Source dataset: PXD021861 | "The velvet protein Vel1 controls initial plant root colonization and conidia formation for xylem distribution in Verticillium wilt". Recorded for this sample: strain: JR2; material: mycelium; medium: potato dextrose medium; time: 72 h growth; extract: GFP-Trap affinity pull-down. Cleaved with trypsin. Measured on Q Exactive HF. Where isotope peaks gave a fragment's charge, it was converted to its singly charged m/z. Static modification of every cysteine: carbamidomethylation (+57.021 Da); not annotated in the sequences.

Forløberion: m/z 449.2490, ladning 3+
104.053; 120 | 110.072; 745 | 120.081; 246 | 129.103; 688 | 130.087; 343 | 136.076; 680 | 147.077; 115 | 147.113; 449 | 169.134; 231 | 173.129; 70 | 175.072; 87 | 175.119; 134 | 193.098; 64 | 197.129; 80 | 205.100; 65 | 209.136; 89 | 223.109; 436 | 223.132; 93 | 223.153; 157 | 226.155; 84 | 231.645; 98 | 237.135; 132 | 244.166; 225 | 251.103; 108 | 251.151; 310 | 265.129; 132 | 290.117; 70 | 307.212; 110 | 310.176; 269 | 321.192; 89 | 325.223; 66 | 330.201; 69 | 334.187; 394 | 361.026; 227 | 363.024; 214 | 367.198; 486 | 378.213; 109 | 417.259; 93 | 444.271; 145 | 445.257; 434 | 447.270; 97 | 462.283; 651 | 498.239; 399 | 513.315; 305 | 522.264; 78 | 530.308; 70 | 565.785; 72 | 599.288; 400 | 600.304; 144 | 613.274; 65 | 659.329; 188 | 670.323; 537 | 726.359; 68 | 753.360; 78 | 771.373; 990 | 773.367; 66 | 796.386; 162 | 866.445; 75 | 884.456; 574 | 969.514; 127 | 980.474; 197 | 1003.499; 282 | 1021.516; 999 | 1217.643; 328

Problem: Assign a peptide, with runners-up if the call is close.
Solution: KPVHLTATMGYK
How sure: near certain
Other candidates: n/a

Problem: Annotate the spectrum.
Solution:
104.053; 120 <immonium M> | 110.072; 745 <immonium H> | 120.081; 246 <unassigned> | 129.103; 688 <y1-H2O> | 130.087; 343 <y1-NH3> | 136.076; 680 <immonium Y> | 147.077; 115 <y2-NH3^2> | 147.113; 449 <y1> | 169.134; 231 <internal PV-CO> | 173.129; 70 <unassigned> | 175.072; 87 <unassigned> | 175.119; 134 <unassigned> | 193.098; 64 <unassigned> | 197.129; 80 <internal PV> | 205.100; 65 <unassigned> | 209.136; 89 <unassigned> | 223.109; 436 <unassigned> | 223.132; 93 <b4-NH3^2> | 223.153; 157 <internal HL-CO> | 226.155; 84 <b2> | 231.645; 98 <b4^2> | 237.135; 132 <internal VH> | 244.166; 225 <unassigned> | 251.103; 108 <unassigned> | 251.151; 310 <internal HL> | 265.129; 132 <unassigned> | 290.117; 70 <internal TMG> | 307.212; 110 <b3-H2O> | 310.176; 269 <y2> | 321.192; 89 <unassigned> | 325.223; 66 <b3> | 330.201; 69 <b6-NH3^2> | 334.187; 394 <internal PVH> | 361.026; 227 <unassigned> | 363.024; 214 <unassigned> | 367.198; 486 <y3> | 378.213; 109 <unassigned> | 417.259; 93 <unassigned> | 444.271; 145 <b4-H2O> | 445.257; 434 <b4-NH3> | 447.270; 97 <internal PVHL> | 462.283; 651 <b4> | 498.239; 399 <y4> | 513.315; 305 <unassigned> | 522.264; 78 <unassigned> | 530.308; 70 <unassigned> | 565.785; 72 <unassigned> | 599.288; 400 <y5> | 600.304; 144 <unassigned> | 613.274; 65 <unassigned> | 659.329; 188 <unassigned> | 670.323; 537 <y6> | 726.359; 68 <unassigned> | 753.360; 78 <y7-H2O> | 771.373; 990 <y7> | 773.367; 66 <unassigned> | 796.386; 162 <unassigned> | 866.445; 75 <y8-H2O> | 884.456; 574 <y8> | 969.514; 127 <unassigned> | 980.474; 197 <unassigned> | 1003.499; 282 <y9-H2O> | 1021.516; 999 <y9> | 1217.643; 328 <y11>

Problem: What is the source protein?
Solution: Large ribosomal subunit protein uL3 (BJF96_g443, A0A2J8CI74), residues 39 to 50.

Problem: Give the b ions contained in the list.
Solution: b2, b3 and b4.

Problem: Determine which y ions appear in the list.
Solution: y1, y2, y3, y4, y5, y6, y7, y8, y9 and y11.